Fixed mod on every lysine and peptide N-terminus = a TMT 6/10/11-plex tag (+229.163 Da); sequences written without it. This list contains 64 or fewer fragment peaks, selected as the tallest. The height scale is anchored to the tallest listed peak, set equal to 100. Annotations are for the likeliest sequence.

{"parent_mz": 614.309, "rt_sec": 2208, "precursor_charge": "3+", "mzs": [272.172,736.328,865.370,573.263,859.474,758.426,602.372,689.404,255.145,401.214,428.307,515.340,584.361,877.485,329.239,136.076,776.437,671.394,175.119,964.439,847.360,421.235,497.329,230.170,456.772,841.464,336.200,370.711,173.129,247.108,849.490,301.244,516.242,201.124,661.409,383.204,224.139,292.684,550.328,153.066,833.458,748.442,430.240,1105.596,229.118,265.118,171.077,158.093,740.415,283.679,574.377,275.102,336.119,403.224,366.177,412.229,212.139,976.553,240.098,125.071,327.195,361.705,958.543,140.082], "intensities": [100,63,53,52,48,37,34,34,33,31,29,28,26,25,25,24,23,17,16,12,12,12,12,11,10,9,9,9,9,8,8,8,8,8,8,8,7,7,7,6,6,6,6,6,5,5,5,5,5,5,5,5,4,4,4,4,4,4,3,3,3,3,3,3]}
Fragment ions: 272.172 is y2; 736.328 is y6; 865.370 is y7; 573.263 is y5; 859.474 is b7-H2O; 758.426 is b6-H2O; 602.372 is b4; 689.404 is b5; 255.145 is y2-NH3; 401.214 is y3; 428.307 is b2; 515.340 is b3; 584.361 is b4-H2O; 877.485 is b7; 329.239 is b1; 136.076 is immonium Y; 776.437 is b6; 671.394 is b5-H2O; 175.119 is y1; 964.439 is y8; 847.360 is y7-H2O; 497.329 is b3-H2O; 230.170 is intact tag; 173.129 is internal-TV-CO; 849.490 is a7; 301.244 is a1; 516.242 is y4; 201.124 is internal-TV; 661.409 is a5; 383.204 is y3-H2O; 748.442 is a6; 1105.596 is b9; 229.118 is internal-VE; 158.093 is y1-NH3; 574.377 is a4; 336.119 is internal-YGD; 976.553 is b8; 958.543 is b8-H2O
Sequences that fit:
1. VVSSSSTVEYGDEPR [very high]
Modifications: only the fixed ones; Chemical formula: C75[13C]4H126N19[15N]O30; Monoisotopic mass: 1839.9053 Da; Matched intensity: 85%; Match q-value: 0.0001; Stretches of unproven order: none

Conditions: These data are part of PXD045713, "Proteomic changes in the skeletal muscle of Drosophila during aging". organism=Drosophila melanogaster. Recorded for this sample: run type: fraction series; strain: w1118; material: thorax (skeletal muscle), male; mixed conditions: age 1 week and 8 weeks; fraction: 6. The digestion used trypsin. Spectra from Orbitrap Fusion, fragmentation method HCD.